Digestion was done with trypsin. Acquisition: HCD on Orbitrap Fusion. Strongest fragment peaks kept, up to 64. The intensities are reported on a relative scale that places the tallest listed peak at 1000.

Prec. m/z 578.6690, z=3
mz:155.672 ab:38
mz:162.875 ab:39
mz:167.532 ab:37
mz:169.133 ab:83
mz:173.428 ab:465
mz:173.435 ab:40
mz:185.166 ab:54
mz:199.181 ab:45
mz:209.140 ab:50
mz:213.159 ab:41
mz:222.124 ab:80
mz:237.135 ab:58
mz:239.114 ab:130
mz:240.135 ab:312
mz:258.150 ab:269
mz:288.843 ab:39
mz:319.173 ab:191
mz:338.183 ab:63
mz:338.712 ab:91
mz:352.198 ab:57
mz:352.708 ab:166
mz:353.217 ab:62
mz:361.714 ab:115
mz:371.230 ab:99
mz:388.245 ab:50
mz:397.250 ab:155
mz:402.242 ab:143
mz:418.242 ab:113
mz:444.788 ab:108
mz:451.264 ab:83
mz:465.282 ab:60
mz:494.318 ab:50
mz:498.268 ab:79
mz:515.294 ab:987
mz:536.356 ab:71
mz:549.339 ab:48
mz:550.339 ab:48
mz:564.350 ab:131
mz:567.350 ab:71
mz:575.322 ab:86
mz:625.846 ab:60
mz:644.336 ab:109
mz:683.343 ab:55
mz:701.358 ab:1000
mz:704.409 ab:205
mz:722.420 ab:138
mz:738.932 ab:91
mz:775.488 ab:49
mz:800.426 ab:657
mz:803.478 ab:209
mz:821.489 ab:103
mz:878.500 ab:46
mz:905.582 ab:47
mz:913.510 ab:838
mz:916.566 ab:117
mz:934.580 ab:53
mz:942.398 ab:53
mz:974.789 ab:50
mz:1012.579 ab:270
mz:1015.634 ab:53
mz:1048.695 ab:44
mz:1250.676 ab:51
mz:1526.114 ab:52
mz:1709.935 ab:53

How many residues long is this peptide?
It contains 16 residues.

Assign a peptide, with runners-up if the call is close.
EKLITHVLVGEPVGSR, very strong

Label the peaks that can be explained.
319.173,y3
418.242,y4
515.294,y5
258.150,y5²⁺
644.336,y6
701.358,y7
800.426,y8
913.510,y9
1012.579,y10
575.322,y11²⁺
1250.676,y12
625.846,y12²⁺
738.932,y14²⁺
371.230,b3
722.420,b6
361.714,b6²⁺
821.489,b7
934.580,b8
498.268,y5-NH3
683.343,y7-H2O
240.135,b2-H2O
353.217,b3-H2O
567.350,b5-H2O
704.409,b6-H2O
352.708,b6-H2O²⁺
803.478,b7-H2O
402.242,b7-H2O²⁺
916.566,b8-H2O
1015.634,b9-H2O
185.166,internal VL-CO
209.140,internal HV-CO
213.159,internal VL
237.135,internal HV
239.114,internal TH
338.183,internal THV
352.198,internal ITH
451.264,internal ITHV
465.282,internal LITH